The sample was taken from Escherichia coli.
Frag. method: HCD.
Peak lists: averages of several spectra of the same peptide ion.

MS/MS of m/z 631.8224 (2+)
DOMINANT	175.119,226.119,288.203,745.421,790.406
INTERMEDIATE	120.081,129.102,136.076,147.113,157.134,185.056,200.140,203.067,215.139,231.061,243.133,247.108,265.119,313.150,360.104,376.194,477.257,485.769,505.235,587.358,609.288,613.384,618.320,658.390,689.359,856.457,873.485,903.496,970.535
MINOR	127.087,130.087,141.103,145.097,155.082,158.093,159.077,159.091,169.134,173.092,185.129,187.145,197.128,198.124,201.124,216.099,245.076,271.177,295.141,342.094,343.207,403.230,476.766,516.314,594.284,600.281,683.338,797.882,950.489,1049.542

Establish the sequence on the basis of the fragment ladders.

Since the precursor at m/z 631.8224 has charge 2+, its neutral mass is 1261.630 Da.

From a start of water plus a proton (19.018), the y ions read from the C-terminal end:
y1 175.119: +156.101 = R
y2 288.203: +113.084 = L/I
y3 403.230: +115.027 = D
y4 516.314: +113.084 = L/I
y5 587.358: +71.044 = A
y6 658.390: +71.032 = A
y7 745.421: +87.031 = S
y8 873.485: +128.064 = Q
y9 970.535: +97.050 = P
MH+ minus the last y ion: 292.10 = possibly E + Y (order not shown)

Result: <gap 292.10>PQSAALDLR, incomplete where a mass is shown. Each L may be isoleucine.

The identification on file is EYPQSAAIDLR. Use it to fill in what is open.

292.10 = EY (calculated 292.106)
The peptide's calculated mass is 1261.630 Da.

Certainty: very high, 99%
Peak assignments:
| m/z | ion |
|---|---|
| 136.076 | immonium Y |
| 157.134 | internal AI-CO |
| 158.093 | y1-NH3 |
| 159.077 | internal SA |
| 175.119 | y1 |
| 185.129 | internal AI |
| 198.124 | internal PQ-CO |
| 216.099 | internal QS |
| 226.119 | internal PQ |
| 265.119 | a2 |
| 271.177 | y2-NH3 |
| 288.203 | y2 |
| 295.141 | internal PQS-H2O |
| 313.150 | internal PQS |
| 403.230 | y3 |
| 476.766 | y9-H2O^2+ |
| 477.257 | y9-NH3^2+ |
| 485.769 | y9^2+ |
| 516.314 | y4 |
| 587.358 | y5 |
| 658.390 | y6 |
| 745.421 | y7 |
| 856.457 | y8-NH3 |
| 873.485 | y8 |
| 970.535 | y9 |